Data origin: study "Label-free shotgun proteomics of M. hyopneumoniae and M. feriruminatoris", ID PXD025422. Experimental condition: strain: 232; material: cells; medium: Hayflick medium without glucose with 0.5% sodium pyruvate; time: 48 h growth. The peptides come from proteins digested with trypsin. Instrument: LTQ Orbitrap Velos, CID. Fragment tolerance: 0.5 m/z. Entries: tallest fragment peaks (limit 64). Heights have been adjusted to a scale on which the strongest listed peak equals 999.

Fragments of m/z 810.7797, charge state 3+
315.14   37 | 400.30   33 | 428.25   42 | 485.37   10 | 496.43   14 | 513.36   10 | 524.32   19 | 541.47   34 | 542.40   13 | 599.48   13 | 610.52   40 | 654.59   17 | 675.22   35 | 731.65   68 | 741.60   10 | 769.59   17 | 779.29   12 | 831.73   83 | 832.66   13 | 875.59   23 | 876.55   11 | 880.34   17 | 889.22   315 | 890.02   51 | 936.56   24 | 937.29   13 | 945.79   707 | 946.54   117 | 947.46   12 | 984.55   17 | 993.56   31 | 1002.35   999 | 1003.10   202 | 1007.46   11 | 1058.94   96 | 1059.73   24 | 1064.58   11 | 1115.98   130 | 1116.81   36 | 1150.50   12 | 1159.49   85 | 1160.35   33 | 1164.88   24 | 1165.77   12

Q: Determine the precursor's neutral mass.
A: Computed: 2429.317 Da. Method: (m/z − 1.00728) × 3.

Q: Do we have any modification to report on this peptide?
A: No, none to report.

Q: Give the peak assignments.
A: [(1002.35, "y(17)²⁺"), (945.79, "y(16)²⁺"), (889.22, "y(15)²⁺"), (1115.98, "y(19)²⁺"), (1058.94, "y(18)²⁺"), (1159.49, "y(20)²⁺"), (831.73, "y(14)²⁺"), (731.65, "y(12)²⁺"), (428.25, "b(4)"), (610.52, "y(10)²⁺"), (315.14, "b(3)"), (675.22, "y(11)²⁺"), (541.47, "b(5)"), (400.30, "a(4)"), (936.56, "y(16)-H2O²⁺"), (875.59, "y(7)"), (542.40, "b(5) iso1"), (876.55, "y(7) iso1")]

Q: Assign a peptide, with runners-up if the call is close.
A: ISNIILDSLIESTRFENPQIK, firm, 99%

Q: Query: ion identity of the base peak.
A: It is y(17)²⁺ at m/z 1002.35: the last 17 residues (ILDSLIESTRFENPQIK), charge 2+.

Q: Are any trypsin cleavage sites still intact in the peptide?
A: Missed sites: 1, after R14.

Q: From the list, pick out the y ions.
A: y7, y10, y11, y12, y14, y15, y16, y17, y18, y19 and y20.

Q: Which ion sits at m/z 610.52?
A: m/z 610.52 is labelled y(10)²⁺, which refers to the last 10 residues (STRFENPQIK), charge 2+.